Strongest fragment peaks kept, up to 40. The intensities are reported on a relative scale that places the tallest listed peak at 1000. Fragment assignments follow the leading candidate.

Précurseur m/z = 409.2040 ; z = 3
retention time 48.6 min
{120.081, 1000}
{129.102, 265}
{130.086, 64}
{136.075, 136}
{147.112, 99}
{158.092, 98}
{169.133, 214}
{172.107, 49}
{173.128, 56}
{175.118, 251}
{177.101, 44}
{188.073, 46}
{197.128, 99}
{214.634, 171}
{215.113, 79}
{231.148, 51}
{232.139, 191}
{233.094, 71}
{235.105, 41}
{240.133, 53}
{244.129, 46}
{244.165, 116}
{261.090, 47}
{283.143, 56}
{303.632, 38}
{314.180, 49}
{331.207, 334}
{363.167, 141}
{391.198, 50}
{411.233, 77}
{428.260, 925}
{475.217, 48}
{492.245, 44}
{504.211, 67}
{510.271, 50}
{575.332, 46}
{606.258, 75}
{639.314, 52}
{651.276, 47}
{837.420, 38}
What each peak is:
ion	m/z
imm F	120.081
y(4)	428.260
y(3)	331.207
y(1)	175.118
internal-PV-CO	169.133
y(2)	232.139
y(4)²⁺	214.634
internal-PV	197.128
y(1)-NH3	158.092
y(2)-NH3	215.113
y(4)-NH3	411.233
a(2)	233.094
b(4)	504.211
internal-KDF	391.198
y(3)-NH3	314.180
b(2)	261.090
b(5)	651.276
y(5)	575.332
internal-KD	244.129
y(7)	837.420
Peptide candidates:
1. MEKDFFPVGR 0.99
PTMs: none; Precursor mass error: -4.9 ppm; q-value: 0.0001; From protein: Quinone oxidoreductase-like protein 1 (Cryzl1, Q921W4); Precursor neutral mass: 1224.590 Da

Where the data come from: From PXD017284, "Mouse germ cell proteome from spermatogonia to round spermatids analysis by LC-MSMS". This one is from Mus musculus. Lysis in urea/thiourea/SDS buffer, DTT reduction, IAM alkylation, trypsin digestion; high-pH reversed-phase fractionation into five fractions; Ultimate 3000 nanoLC with Q Exactive HF data-dependent MS/MS. Digestion: trypsin. Note that the data were acquired on Q Exactive HF with HCD fragmentation.